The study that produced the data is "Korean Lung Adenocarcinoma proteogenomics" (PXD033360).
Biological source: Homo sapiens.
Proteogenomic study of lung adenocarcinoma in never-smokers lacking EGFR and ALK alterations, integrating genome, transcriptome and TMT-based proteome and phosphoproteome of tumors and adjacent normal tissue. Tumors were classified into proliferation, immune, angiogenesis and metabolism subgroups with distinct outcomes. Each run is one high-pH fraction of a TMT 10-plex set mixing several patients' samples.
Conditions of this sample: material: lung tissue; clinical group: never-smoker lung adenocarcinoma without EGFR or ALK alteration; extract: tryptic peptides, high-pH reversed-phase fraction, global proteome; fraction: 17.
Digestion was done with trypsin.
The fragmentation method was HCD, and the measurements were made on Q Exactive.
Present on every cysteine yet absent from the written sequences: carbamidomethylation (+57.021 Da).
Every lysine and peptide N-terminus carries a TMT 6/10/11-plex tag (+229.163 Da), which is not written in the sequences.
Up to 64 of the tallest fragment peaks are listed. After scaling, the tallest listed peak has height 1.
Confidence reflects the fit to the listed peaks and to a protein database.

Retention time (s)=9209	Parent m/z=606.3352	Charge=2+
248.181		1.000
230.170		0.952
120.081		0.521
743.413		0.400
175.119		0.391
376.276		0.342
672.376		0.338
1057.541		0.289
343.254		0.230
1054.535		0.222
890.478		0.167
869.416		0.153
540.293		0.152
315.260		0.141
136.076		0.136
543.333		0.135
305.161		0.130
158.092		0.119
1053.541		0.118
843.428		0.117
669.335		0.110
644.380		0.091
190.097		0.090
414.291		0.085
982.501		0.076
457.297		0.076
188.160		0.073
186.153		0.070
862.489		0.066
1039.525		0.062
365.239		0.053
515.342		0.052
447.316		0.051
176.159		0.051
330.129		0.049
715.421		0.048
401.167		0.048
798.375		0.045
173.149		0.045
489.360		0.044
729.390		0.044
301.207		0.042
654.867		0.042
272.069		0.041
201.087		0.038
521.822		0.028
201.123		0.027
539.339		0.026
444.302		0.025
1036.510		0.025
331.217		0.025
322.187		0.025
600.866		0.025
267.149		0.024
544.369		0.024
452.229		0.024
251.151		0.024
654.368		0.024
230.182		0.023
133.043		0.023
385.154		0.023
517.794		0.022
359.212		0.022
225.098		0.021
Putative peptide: LAEEAFFR [99%]
Molecular formula: C54[13C]4H87N12[15N]O15
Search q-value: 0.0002
Measured neutral mass: 1210.656 Da
Order taken from the database: none
Labelled peaks:
120.081 immonium F
158.092 y1-NH3
175.119 y1
201.087 internal-AE
230.170 intact tag
305.161 y2-NH3
315.260 a1
322.187 y2
330.129 internal-AEE
343.254 b1
401.167 internal-AEEA
414.291 b2
452.229 y3-NH3
515.342 a3
540.293 y4
543.333 b3
644.380 a4
654.368 b4-H2O
669.335 y5
672.376 b4
715.421 a5
743.413 b5
798.375 y6
862.489 a6
869.416 y7
890.478 b6